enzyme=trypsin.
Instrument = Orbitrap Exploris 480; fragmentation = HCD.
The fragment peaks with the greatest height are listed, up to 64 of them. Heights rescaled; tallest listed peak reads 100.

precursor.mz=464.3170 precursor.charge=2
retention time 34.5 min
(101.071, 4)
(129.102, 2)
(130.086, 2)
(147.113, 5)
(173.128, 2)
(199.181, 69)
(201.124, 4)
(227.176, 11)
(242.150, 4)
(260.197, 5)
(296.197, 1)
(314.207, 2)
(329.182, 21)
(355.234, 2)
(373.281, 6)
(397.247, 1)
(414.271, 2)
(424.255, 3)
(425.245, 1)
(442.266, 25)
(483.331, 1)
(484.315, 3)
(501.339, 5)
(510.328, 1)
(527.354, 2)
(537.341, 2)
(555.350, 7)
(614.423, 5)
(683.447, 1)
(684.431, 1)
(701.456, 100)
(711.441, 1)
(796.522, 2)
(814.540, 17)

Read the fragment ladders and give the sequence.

Given a precursor m/z of 464.3170 and a charge of 2+, the neutral mass equals 926.619 Da.

Start at 19.018 (water plus a proton) and follow the y series from the C-terminus:
y1 147.113: +128.095 = K
y2 260.197: +113.084 = L/I
y3 373.281: +113.084 = L/I
y4 501.339: +128.058 = Q
y5 614.423: +113.084 = L/I
y6 701.456: +87.033 = S
y7 814.540: +113.084 = L/I
Spacing between the final y ion and MH+: 113.09 = L/I

b series read N-terminus first; origin at a proton (1.007):
b2 227.176: +226.169 = possibly L/I + L/I
b3 314.207: +87.031 = S
b5 555.350: +241.143 = a gap (could be L/I + Q, in either order)
From the end of the b ladder to the whole peptide (MH+, less water): 354.27 = a gap of unknown composition

Peptide: LISLQLIK | calculated mass: 926.616 Da. Telling L from I takes more than these masses.

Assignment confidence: very strong, 99%
Assigned peaks: immonium Q (101.071), y1-H2O (129.102), y1-NH3 (130.086), y1 (147.113), int. IS-CO (173.128), a2 (199.181), int. IS (201.124), b2 (227.176), int. LQ (242.150), y2 (260.197), b3-H2O (296.197), b3 (314.207), int. SLQ (329.182), int. LQL (355.234), y3 (373.281), int. ISLQ (442.266), y4-H2O (483.331), y4-NH3 (484.315), y4 (501.339), a5 (527.354), b5-H2O (537.341), b5 (555.350), y5 (614.423), y6-H2O (683.447), y6-NH3 (684.431), y6 (701.456), y7-H2O (796.522), y7 (814.540)